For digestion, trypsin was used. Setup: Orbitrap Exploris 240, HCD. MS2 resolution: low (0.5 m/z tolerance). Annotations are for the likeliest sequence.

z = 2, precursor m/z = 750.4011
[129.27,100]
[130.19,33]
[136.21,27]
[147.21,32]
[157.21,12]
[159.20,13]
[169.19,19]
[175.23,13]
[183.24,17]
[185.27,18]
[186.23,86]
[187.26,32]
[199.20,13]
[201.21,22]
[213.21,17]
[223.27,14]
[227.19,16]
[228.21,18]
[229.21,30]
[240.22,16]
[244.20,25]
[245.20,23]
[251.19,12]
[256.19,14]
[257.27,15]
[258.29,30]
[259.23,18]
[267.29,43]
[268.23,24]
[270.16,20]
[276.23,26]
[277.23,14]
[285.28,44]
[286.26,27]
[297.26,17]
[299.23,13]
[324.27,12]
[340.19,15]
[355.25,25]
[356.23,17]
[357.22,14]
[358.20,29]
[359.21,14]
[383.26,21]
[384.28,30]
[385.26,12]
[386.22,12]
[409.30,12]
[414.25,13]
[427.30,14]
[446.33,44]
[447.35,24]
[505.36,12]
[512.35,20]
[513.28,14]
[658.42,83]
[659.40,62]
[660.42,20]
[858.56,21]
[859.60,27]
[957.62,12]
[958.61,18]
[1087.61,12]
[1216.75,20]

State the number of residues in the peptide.
14 residues in total.

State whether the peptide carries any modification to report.
Modifications to report: none.

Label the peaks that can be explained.
- y1-H2O+, 129.27
- y1+, 147.21
- b2-NH3+, 169.19
- b2+, 186.23
- a3+, 257.27
- b3-H2O+, 267.29
- y2+, 276.23
- b3+, 285.28
- a4+ or y7++, 386.22
- b4+, 414.25
- y4+, 446.33
- y6+, 658.42
- y8+, 858.56
- y9+, 957.62

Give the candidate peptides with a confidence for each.
GKVEEVSLPDGIEK [0.99]

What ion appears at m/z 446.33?
m/z 446.33 is y4+: the last 4 residues (GIEK), charge 1+.

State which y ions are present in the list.
y1, y2, y4, y6, y8 and y9.

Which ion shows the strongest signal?
Ion y1-H2O+ is the peak at m/z 129.27: the last residue (K), charge 1+ after loss of water.